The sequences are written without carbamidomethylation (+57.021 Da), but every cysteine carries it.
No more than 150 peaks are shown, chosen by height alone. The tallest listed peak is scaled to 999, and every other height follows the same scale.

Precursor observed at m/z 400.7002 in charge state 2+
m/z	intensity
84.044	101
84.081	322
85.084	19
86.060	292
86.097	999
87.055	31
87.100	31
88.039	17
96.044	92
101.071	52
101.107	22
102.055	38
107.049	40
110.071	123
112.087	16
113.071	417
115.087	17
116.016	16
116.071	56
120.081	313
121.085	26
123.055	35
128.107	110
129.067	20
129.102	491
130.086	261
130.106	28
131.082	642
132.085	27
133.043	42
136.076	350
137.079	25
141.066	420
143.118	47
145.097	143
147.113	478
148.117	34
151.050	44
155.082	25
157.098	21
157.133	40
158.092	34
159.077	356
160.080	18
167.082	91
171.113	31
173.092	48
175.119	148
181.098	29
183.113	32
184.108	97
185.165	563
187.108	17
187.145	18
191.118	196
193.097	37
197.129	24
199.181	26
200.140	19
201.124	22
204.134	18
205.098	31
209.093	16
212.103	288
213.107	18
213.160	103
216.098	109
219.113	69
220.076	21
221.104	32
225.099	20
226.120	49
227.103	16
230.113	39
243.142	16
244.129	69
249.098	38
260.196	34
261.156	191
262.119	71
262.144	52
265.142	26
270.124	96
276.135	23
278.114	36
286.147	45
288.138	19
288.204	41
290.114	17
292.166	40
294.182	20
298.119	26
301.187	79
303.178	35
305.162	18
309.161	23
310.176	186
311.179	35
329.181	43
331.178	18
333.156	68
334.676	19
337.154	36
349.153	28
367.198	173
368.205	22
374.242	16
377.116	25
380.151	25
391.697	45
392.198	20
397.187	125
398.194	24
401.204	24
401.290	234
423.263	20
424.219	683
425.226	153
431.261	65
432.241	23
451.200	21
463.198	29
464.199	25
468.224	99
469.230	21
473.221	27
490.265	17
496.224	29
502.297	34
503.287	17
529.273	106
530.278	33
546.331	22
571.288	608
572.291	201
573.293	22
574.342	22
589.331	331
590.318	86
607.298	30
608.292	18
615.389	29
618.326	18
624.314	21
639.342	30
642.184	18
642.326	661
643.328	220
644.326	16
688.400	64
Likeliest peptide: GTAFGGYK (prob. 99%)
Modified residues: none
Chemical formula: C37H53N9O11
Calculated monoisotopic mass: 799.3865 Da
Precursor error: -0.8 ppm
Explained intensity: 54%
Cleavages seen: 6 of 7
Precursor neutral mass: 799.386 Da
Peak assignments: [(84.081, "K-NH3 immonium"), (85.084, "K-NH3 immonium isotope"), (101.107, "K immonium"), (120.081, "F immonium"), (121.085, "F immonium isotope"), (129.102, "y1-H2O"), (130.086, "y1-NH3"), (130.106, "y1-H2O isotope"), (131.082, "a2"), (132.085, "a2 isotope"), (136.076, "Y immonium"), (137.079, "Y immonium isotope"), (141.066, "b2-H2O"), (145.097, "int TA-CO"), (147.113, "y1"), (148.117, "y1 isotope"), (155.082, "int TA-H2O"), (159.077, "b2"), (160.080, "b2 isotope"), (173.092, "int TA"), (191.118, "int AF-CO"), (205.098, "int FG"), (212.103, "b3-H2O"), (213.107, "b3-H2O isotope"), (219.113, "int AF"), (230.113, "b3"), (262.119, "int FGG"), (276.135, "int AFG"), (278.114, "int GGY"), (286.147, "y5++"), (292.166, "y2-H2O"), (310.176, "y2"), (311.179, "y2 isotope"), (333.156, "int AFGG"), (367.198, "y3"), (368.205, "y3 isotope"), (391.697, "prec-H2O++"), (392.198, "prec-H2O++ isotope"), (424.219, "y4"), (425.226, "y4 isotope"), (571.288, "y5"), (572.291, "y5 isotope"), (573.293, "y5 2nd isotope"), (642.326, "y6"), (643.328, "y6 isotope"), (644.326, "y6 2nd isotope")]
Apparently also in the isolation window: LVSAGINK/2 at m/z 401.25, with b2 213.160, y2 261.156, y3 374.242, y4 431.261, y5 502.297, y6 589.331, y7 688.400

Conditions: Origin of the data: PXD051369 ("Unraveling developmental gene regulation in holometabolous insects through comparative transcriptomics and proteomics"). This one is from Bombyx mori. Recorded for this sample: material: whole animal; time: egg, freshly laid (white); stage: egg. The proteins underwent trypsin digestion. Fragmentation was carried out by HCD, with Orbitrap Exploris 480 as the instrument.